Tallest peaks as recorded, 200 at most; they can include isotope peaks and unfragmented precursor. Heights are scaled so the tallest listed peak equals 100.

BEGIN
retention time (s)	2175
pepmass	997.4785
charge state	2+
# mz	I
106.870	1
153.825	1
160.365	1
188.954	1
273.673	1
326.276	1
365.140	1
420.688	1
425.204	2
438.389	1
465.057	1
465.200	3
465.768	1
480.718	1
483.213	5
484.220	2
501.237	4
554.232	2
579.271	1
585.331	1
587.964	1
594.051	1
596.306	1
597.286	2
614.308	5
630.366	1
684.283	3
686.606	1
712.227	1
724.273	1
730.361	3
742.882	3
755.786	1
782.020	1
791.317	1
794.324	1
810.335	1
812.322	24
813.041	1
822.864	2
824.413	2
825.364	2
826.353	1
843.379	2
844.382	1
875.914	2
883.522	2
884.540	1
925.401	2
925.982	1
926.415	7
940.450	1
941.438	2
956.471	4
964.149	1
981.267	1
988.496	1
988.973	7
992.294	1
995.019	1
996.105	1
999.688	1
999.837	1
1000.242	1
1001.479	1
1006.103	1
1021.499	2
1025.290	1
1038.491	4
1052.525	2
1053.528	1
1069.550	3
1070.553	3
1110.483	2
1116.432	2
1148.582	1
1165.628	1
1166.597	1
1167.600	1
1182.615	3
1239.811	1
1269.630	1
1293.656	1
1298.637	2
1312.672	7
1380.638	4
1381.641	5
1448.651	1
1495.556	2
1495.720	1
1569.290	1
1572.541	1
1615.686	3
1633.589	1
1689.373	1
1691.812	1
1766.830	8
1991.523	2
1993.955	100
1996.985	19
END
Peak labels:
425.204  y3
483.213  b5-H2O
484.220  b5-H2O M+1
501.237  b5
554.232  y4
596.306  b6-H2O
597.286  b6-NH3
614.308  b6
794.324  y6-H2O
812.322  y6
825.364  b8-H2O
826.353  b8-NH3
843.379  b8
844.382  b8 M+1
925.401  y7
956.471  b9
988.973  parent-NH3++
1038.491  y8
1052.525  b10-NH3
1053.528  b10-NH3 M+1
1069.550  b10
1070.553  b10 M+1
1182.615  b11
1293.656  b12-H2O
1380.638  y11
1381.641  y11 M+1
1993.955  parent
Assignment: EVNSALNDLLIEEEDYK
Probability: 0.90
Modified residues: none
Calculated mass: 1992.9528 Da
Cleavages seen: 8 of 16
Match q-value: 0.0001
Protein match: Clathrin heavy chain (PDIGIT_LOCUS14676, A0A9W4XRF2)
Taxon: Periconia digitata
Measured neutral mass: 1992.942 Da
Residues the ladder does not order: E1-A5, N7-D8, D15-K17

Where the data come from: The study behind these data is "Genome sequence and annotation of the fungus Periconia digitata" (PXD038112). Sample species: Periconia digitata. Conditions of this sample: strain: Y3 (CNCM I-4278); material: mycelium. Enzymatic digestion was performed using trypsin. The mass spectrometer used for acquisition was timsTOF Pro.